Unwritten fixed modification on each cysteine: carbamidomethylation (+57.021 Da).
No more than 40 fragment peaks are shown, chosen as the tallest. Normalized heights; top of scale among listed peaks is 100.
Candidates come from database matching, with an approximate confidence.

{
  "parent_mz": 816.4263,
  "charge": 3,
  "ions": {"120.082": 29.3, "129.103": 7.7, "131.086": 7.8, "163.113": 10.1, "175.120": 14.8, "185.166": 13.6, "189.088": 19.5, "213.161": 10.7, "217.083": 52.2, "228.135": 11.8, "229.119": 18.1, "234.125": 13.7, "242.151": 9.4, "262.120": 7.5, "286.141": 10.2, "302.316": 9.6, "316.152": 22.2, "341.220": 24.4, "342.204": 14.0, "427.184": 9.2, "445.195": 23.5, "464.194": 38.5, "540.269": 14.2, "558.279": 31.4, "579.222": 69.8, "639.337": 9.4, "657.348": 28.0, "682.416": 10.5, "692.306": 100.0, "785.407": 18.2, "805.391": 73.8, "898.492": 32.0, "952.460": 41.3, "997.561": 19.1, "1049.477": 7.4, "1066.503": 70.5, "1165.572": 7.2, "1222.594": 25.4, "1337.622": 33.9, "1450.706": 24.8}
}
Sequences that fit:
  SEVELVQLVIDGVNFLIDCER (prob. 0.99)
Share of listed intensity explained: 95%; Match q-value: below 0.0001; Measured neutral mass: 2446.257 Da
Interpreted peaks:
120.082	immonium F
175.120	y1
185.166	internal LV-CO
189.088	a2
213.161	internal LV
217.083	b2
228.135	internal VQ
229.119	internal EV
234.125	internal NF-CO
242.151	internal QL
262.120	internal NF
286.141	internal IDG
316.152	b3
341.220	internal LVQ
342.204	internal VEL
427.184	b4-H2O
445.195	b4
464.194	y3
540.269	b5-H2O
558.279	b5
579.222	y4
639.337	b6-H2O
657.348	b6
692.306	y5
785.407	b7
805.391	y6
898.492	b8
952.460	y7
997.561	b9
1049.477	y8-NH3
1066.503	y8
1165.572	y9
1222.594	y10
1337.622	y11
1450.706	y12

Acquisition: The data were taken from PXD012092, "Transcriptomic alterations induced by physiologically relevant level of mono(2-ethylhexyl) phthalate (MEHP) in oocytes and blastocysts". Sample from Bos taurus. Sample details: material: in vitro matured oocytes (pool of 200). Cleaved with trypsin. MS/MS acquired on Q Exactive.